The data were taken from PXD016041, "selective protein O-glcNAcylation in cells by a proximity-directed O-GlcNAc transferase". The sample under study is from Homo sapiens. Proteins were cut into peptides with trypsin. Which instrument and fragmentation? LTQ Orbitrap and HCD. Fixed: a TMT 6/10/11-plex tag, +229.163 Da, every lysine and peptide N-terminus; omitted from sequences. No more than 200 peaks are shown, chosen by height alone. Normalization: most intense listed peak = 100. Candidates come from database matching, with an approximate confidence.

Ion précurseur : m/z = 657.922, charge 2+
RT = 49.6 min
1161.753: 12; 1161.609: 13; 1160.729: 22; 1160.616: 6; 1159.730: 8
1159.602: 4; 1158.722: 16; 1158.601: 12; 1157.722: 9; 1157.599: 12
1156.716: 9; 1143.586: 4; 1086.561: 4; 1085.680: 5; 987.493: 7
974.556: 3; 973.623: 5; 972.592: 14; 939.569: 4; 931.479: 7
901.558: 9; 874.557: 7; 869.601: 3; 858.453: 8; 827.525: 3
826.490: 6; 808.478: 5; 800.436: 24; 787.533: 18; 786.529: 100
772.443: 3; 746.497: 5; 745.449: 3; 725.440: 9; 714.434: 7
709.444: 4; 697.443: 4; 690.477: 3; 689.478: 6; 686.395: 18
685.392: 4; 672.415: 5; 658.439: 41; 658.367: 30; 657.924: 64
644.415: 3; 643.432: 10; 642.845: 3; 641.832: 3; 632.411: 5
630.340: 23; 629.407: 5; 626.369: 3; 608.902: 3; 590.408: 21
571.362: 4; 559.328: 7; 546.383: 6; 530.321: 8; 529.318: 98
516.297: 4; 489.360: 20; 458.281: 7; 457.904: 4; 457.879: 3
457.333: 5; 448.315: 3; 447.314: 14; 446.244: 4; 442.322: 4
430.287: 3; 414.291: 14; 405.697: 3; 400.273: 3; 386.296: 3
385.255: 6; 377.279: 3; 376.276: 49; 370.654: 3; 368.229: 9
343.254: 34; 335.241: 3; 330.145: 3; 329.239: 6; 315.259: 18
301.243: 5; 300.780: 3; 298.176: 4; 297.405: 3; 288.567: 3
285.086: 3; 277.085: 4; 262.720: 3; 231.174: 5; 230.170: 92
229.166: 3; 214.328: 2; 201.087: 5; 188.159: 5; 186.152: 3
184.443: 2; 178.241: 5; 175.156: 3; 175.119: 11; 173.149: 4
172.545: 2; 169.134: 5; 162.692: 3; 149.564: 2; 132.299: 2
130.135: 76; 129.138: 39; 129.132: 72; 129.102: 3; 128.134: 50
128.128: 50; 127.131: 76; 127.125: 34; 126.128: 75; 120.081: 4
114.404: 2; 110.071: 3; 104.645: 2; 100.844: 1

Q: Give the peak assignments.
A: 376.276 -> y1 +K; 489.360 -> y2 +L; 590.408 -> y3 +T; 689.478 -> y4 +V; 786.529 -> y5 +P; 901.558 -> y6 +D; 972.592 -> y7 +A; 343.254 -> b1 +L; 414.291 -> b2 +A; 529.318 -> b3 +D; 626.369 -> b4 +P; 725.440 -> b5 +V; 826.490 -> b6 +T; 939.569 -> b7 +L; 385.255 -> y5-NH3 2+; 808.478 -> b6-H2O; 315.259 -> a1; 386.296 -> a2; 697.443 -> a5; 657.924 -> precursor 2+; 298.176 -> PVT internal; 230.170 -> tag ion; 126.128 -> tag reporter; 127.125 -> tag reporter; 127.131 -> tag reporter; 128.128 -> tag reporter; 128.134 -> tag reporter; 129.132 -> tag reporter; 129.138 -> tag reporter; 130.135 -> tag reporter; 231.174 -> tag ion 13C; 377.279 -> y1 13C; 530.321 -> b3 13C; 690.477 -> y4 13C; 787.533 -> y5 13C

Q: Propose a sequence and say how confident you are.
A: LADPVTLK 0.99
Likely also present: VELDNMPLR, 2+, precursor 658.37. Ions: 175.119 -> y1; 458.281 -> b2; 516.297 -> y4; 571.362 -> b3; 630.340 -> y5; 686.395 -> b4; 800.436 -> b5; 858.453 -> y7; 931.479 -> b6; 987.493 -> y8